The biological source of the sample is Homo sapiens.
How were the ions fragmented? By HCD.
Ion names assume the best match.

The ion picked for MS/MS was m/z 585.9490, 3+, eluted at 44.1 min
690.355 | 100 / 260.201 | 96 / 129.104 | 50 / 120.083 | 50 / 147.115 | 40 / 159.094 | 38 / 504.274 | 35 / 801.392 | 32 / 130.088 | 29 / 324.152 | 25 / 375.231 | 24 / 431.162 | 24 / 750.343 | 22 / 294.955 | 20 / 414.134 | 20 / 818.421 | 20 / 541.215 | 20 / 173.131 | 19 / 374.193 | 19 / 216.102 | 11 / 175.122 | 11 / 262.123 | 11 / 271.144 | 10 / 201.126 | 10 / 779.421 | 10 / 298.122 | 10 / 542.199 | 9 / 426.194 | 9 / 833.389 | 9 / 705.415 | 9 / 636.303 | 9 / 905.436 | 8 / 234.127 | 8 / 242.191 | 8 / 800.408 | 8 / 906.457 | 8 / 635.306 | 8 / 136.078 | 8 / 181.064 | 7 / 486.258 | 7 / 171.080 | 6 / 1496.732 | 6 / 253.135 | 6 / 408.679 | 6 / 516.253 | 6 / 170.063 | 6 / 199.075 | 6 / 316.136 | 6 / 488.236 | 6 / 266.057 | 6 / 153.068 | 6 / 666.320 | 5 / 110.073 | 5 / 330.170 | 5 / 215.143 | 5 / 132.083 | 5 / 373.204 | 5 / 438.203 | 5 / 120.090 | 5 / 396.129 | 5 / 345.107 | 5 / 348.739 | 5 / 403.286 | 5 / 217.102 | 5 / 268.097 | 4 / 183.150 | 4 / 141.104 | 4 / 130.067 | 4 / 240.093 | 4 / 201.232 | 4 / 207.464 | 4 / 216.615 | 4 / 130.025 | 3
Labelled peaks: [(147.115, "y1 +K"), (260.201, "y2 +I"), (375.231, "y3 +D"), (504.274, "y4 +E"), (690.355, "y5 +W"), (818.421, "y6 +Q"), (905.436, "y7 +S"), (129.104, "y1-18"), (130.088, "y1-17"), (242.191, "y2-18"), (486.258, "y4-18"), (800.408, "y6-18"), (801.392, "y6-17"), (833.389, "b7-18"), (216.102, "int. SQ"), (298.122, "int. WE-18"), (316.136, "int. WE"), (431.162, "int. WED"), (120.083, "F immonium"), (159.094, "W immonium")]
Candidates, best first: {"LMKN[+0.9840]FDTSQWEDIK": "85%", "LMKNFDTSQWEDIK via the M+1 peak": "5%"}
Mass error: +3.8 ppm
Intensity explained: 58%
From protein: E3 ubiquitin-protein ligase TRIM13 (TRIM13, O60858)
Residues the ladder does not order: L1-T7